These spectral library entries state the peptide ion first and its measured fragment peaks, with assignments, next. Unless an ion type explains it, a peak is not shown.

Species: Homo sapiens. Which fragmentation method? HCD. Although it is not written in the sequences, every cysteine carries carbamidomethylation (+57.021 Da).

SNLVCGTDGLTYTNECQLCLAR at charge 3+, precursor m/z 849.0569
101.07 (8.1) "imm. Q"
133.04 (9.9) "imm. C(cam)"
136.08 (57.0) "imm. Y"
175.12 (44.1) "y1"
185.06 (8.0) "b2-NH3"
185.16 (10.6) "internal LV-CO"
202.08 (93.0) "b2"
213.16 (10.0) "internal LV"
215.14 (4.9) "internal LT"
216.10 (9.6) "internal TN"
246.16 (40.3) "y2"
315.17 (100.0) "b3"
359.24 (27.5) "y3"
414.24 (22.2) "b4"
434.13 (10.2) "internal CGTD"
519.27 (55.2) "y4"
632.36 (32.2) "y5"
760.42 (24.3) "y6"
920.44 (60.1) "y7"
999.45 (5.0) "b10-H2O"
1049.49 (24.2) "y8"
1100.49 (8.7) "b11-H2O"
1163.53 (33.7) "y9"
1264.58 (27.0) "y10"
Reliability: 0.99

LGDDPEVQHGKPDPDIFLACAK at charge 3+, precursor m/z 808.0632
101.07 (14.8) "imm. Q"
110.07 (41.8) "imm. H"
120.08 (53.7) "imm. F"
129.10 (100.0) "y1-H2O"
130.09 (16.1) "y1-NH3"
143.12 (18.0) "a2"
147.11 (25.5) "y1"
171.11 (29.0) "b2"
185.09 (17.6) "internal DP-CO"
186.12 (15.7) "internal GK"
199.11 (14.0) "internal PE-CO"
201.12 (16.9) "y2-NH3"
213.09 (41.5) "internal DP"
218.15 (15.7) "y2"
227.10 (33.5) "internal PE"
286.14 (25.8) "b3"
323.18 (16.9) "internal HGK"
326.17 (30.1) "internal PEV"
378.18 (31.0) "y3"
401.17 (24.4) "b4"
449.22 (29.0) "y4"
562.30 (21.5) "y5"
591.29 (12.5) "internal PEVQH"
709.37 (25.0) "y6"
822.46 (16.4) "y7"
1011.51 (12.4) "y18²⁺"
1034.53 (49.5) "y9"
1246.62 (21.2) "y11"
Reliability: 0.99

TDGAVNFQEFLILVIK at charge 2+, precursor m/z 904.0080
101.07 (12.9) "imm. Q"
120.08 (78.1) "imm. F"
129.07 (15.1) "internal GA"
129.10 (51.3) "y1-H2O"
130.09 (18.2) "y1-NH3"
147.11 (32.3) "y1"
173.06 (11.7) "internal DG"
185.16 (13.3) "internal LV-CO"
189.09 (12.0) "a2"
199.07 (11.9) "b2-H2O"
213.16 (12.1) "internal LV"
214.12 (12.9) "internal VN"
217.08 (49.3) "b2"
227.17 (12.7) "internal LI"
228.13 (24.4) "internal GAV"
244.09 (29.5) "internal DGA"
256.09 (11.6) "b3-H2O"
258.11 (11.8) "internal QE"
260.20 (33.6) "y2"
261.16 (10.8) "internal FL"
274.10 (100.0) "b3"
317.15 (30.9) "a4"
327.13 (18.7) "b4-H2O"
345.14 (57.1) "b4"
359.26 (15.1) "y3"
405.18 (20.2) "internal FQE"
426.20 (10.8) "b5-H2O"
472.35 (26.1) "y4"
585.43 (14.3) "y5"
1102.69 (10.8) "y9"
Reliability: 0.99